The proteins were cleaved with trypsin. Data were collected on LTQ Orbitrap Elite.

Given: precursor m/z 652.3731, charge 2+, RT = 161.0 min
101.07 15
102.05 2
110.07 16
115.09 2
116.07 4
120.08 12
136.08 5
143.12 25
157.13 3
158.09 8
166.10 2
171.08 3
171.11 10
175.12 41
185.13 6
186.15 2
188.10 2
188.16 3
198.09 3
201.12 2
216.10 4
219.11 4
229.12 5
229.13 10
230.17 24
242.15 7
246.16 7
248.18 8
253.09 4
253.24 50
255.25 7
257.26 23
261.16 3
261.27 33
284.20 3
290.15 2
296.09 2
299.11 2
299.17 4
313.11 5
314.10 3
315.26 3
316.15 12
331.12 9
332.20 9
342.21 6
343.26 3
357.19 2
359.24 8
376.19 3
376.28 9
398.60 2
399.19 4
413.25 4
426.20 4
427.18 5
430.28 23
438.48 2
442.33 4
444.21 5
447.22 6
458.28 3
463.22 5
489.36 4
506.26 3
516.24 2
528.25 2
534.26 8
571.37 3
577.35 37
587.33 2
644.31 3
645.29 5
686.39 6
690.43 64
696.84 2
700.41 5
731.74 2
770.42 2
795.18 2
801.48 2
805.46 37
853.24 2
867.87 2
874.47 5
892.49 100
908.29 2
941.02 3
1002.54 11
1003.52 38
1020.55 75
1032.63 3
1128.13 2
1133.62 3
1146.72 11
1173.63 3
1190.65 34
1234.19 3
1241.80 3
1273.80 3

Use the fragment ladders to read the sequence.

The precursor ion (m/z 652.3731, charge 2+) has a neutral mass of 1302.732 Da.

y fragments, read from the C-terminus, starting with one water and one proton (19.018):
y1 175.12: +156.10 = R
y2 246.16: +71.04 = A
y3 359.24: +113.08 = L/I
y4 430.28: +71.04 = A
y5 577.35: +147.07 = F
y6 690.43: +113.08 = L/I
y7 805.46: +115.03 = D
y8 892.49: +87.03 = S
y9 1020.55: +128.06 = Q
y11 1190.65: +170.10 = possibly A + V, or G + L/I (order not shown)
MH+ minus the last y ion: 113.09 = L/I

b ions read from the N-terminal end; the starting point is a proton (1.007):
b2 171.11: +170.10 = possibly A + V, or G + L/I (order not shown)
b3 284.20: +113.09 = L/I
b ion 874.47: +590.27 = a stretch that the mass alone does not identify

Between the cleavages of b 171.11 and y 1190.65, by the precursor mass: 57.01 = G

It matches LGIQSDLFALAR, which is 1302.730 Da by calculation. Telling L from I takes more than these masses.

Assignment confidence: secure
Fragment ions:
imm Q 101.07
imm F 120.08
a2 143.12
AL-CO internal 157.13
y1-NH3 158.09
b2 171.11
y1 175.12
AL internal 185.13
QS-CO internal 188.10
QS-H2O internal 198.09
DL-CO internal 201.12
QS internal 216.10
FA internal 219.11
DL internal 229.12
y2-NH3 229.13
IQ internal 242.15
y2 246.16
LF internal 261.16
b3 284.20
GIQ internal 299.17
QSD-H2O internal 313.11
SDL internal 316.15
QSD internal 331.12
LFA internal 332.20
y3-NH3 342.21
y3 359.24
DLF internal 376.19
y4-NH3 413.25
y4 430.28
IQSD internal 444.21
DLFA internal 447.22
SDLF internal 463.22
y5 577.35
y6 690.43
y7 805.46
b8 874.47
y8 892.49
y9-H2O 1002.54
y9-NH3 1003.52
y9 1020.55
y11-NH3 1173.63
y11 1190.65